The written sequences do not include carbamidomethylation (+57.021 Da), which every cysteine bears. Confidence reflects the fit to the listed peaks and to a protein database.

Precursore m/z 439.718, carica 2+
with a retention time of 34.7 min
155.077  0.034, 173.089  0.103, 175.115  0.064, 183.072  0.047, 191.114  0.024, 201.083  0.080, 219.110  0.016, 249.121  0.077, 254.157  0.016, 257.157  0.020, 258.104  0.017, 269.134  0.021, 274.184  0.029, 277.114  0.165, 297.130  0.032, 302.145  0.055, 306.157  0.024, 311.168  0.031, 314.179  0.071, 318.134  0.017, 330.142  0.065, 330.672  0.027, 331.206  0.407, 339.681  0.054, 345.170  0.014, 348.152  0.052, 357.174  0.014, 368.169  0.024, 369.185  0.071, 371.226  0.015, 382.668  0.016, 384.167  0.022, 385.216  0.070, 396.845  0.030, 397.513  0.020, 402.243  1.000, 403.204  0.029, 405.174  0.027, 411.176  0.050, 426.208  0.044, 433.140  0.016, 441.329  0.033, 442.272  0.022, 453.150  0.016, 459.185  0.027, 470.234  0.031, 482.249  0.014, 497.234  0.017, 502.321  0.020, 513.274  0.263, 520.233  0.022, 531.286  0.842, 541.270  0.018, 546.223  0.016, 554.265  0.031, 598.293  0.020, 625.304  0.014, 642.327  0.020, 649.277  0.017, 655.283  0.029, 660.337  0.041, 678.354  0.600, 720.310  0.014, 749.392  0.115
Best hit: EAFEAGVR (prob. 0.99)
Mods: none
Formula: C38H59N11O13
Calculated monoisotopic mass: 877.4294 Da
Explained intensity: 82%
Ions assigned: 173.089: a2 | 175.115: y1 | 183.072: b2-H2O | 191.114: AF-CO internal | 201.083: b2 | 219.110: AF internal | 249.121: FE-CO internal | 257.157: y2-NH3 | 258.104: EAG internal | 274.184: y2 | 277.114: FE internal | 314.179: y3-NH3 | 330.142: b3-H2O | 330.672: y6-H2O++ | 331.206: y3 | 339.681: y6++ | 348.152: b3 | 357.174: EAGV internal | 385.216: y4-NH3 | 402.243: y4 | 405.174: FEAG internal | 459.185: b4-H2O | 513.274: y5-H2O | 531.286: y5 | 660.337: y6-H2O | 678.354: y6 | 749.392: y7

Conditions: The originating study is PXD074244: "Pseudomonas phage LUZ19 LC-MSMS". The sample derives from Pseudomonas phage LUZ19. Cleaved with trypsin. The instrument used was impact II.